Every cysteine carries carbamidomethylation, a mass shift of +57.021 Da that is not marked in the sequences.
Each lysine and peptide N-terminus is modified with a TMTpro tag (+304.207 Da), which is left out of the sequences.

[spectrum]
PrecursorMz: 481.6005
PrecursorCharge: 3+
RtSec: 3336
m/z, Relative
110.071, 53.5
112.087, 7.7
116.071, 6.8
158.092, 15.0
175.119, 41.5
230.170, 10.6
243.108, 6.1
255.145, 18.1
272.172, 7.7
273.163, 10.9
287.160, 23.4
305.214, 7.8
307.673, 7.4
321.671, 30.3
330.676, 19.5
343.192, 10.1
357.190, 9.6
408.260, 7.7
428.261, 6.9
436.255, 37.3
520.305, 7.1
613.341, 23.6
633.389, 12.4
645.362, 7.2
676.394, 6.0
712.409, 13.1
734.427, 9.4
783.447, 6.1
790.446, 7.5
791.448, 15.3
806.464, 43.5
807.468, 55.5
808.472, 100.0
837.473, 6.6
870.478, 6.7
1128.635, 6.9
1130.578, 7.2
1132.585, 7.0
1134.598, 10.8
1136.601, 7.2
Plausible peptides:
  MHSAVGQGVPR	99%
PTMs: only the fixed ones | Molecular formula: C55[13C]7H104N18[15N]2O17S | Calculated monoisotopic mass: 1441.7785 Da | Share of listed intensity explained: 49% | Backbone bonds with an ion: 8 of 10 | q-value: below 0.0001 | Taxon: Homo sapiens | Measured neutral mass: 1441.780 Da | Stretches of unproven order: G6-Q7, G8-V9
Explained peaks:
ion	m/z
immonium H	110.071
immonium R-NH3	112.087
y1-NH3	158.092
y1	175.119
internal GQG	243.108
y2-NH3	255.145
y2	272.172
b2++	287.160
tag ion	305.214
b3-H2O++	321.671
b3++	330.676
b4-H2O++	357.190
a1	408.260
y4	428.261
b1	436.255
y6	613.341
y7	712.409
y8	783.447
y9	870.478

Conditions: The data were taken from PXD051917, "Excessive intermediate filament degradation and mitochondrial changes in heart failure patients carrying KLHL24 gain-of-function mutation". Organism: Homo sapiens. The study asks how a gain-of-function mutation in the ubiquitin ligase adaptor KLHL24 causes heart failure. It compares patient-derived induced pluripotent stem cell cardiomyocytes carrying the mutation with gene-repaired isogenic controls by TMT proteomics, and patient left ventricle tissue with control tissue by label-free proteomics. enzyme=trypsin. Recorded with HCD fragmentation (instrument: Orbitrap Exploris 480).